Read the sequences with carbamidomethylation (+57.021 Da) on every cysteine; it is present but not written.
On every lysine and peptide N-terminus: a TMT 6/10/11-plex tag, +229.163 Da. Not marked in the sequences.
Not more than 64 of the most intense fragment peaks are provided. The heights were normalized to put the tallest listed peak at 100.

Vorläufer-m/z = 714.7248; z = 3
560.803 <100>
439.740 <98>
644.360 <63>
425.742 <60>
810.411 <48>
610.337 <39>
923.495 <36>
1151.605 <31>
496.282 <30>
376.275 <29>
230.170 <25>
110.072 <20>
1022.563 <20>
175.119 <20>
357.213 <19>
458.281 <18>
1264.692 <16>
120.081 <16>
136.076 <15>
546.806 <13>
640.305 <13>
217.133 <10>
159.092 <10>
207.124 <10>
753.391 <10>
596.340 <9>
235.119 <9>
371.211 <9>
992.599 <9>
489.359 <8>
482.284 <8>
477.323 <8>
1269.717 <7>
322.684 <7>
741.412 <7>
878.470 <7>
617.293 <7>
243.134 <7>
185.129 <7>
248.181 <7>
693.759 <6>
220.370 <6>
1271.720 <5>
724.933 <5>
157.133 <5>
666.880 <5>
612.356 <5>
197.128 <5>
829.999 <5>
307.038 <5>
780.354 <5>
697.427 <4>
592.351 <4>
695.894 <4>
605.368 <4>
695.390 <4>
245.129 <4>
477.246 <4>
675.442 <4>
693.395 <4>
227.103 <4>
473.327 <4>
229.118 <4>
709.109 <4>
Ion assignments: immonium H 110.072, immonium Y 136.076, immonium W 159.092, y1 175.119, int PH-28 207.124, int EV 229.118, intact tag 230.170, int PH 235.119, int LE 243.134, b5(2+) 439.740, b2 458.281, int PHLE 477.246, b6(2+) 496.282, b7(2+) 560.803, b8(2+) 610.337, y5 640.305, b3 644.360, b9(2+) 666.880, b10(2+) 695.390, b10(2+) M+1 695.894, b4 741.412, y6 753.391, y7 810.411, b5 878.470, y8 923.495, y9 1022.563, y10 1151.605, y11 1264.692
What it could be:
  EVWPHLEVIGLSTNYR	99%
Mods: only the fixed ones
Calculated monoisotopic mass: 2141.1472 Da
Precursor mass error: +2.5 ppm
Explained intensity: 68%
Backbone bonds with an ion: 11 of 15
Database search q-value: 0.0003

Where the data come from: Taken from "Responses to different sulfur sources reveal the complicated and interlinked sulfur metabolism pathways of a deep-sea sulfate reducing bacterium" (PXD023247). Organism of origin: Oceanidesulfovibrio marinus. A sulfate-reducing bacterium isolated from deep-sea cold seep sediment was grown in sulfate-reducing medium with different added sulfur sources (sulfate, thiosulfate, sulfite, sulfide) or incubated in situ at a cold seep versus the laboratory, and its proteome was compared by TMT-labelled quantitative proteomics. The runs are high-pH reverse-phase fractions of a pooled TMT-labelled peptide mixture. Sample details: run type: fraction series; strain: CS1; material: cells. Digestion of the proteins employed trypsin. Tandem mass spectra were obtained on Q Exactive Plus by means of HCD fragmentation.